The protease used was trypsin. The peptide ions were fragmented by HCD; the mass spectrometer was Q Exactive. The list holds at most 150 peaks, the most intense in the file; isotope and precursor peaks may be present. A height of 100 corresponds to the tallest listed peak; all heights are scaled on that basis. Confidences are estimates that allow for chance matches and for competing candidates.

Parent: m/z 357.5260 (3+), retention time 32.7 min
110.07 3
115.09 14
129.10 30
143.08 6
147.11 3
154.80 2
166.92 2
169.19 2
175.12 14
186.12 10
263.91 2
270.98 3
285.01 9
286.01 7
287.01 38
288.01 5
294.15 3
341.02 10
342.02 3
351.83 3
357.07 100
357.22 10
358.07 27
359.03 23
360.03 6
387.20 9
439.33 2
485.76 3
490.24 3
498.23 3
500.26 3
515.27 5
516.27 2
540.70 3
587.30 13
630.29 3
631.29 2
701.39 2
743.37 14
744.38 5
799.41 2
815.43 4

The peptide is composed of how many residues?
Residue count: 10.

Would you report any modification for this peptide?
None to report.

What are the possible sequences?
AAGKLDQPDR
Reliability: 99%
Lower-ranked matches: none found

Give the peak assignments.
y(1) at 175.12, y(3) at 387.20, y(5) at 630.29, y(6) at 743.37, y(9)^2 at 500.26, b(2) at 143.08, y(4)-NH3 at 498.23, a(2) at 115.09, y(6)+i at 744.38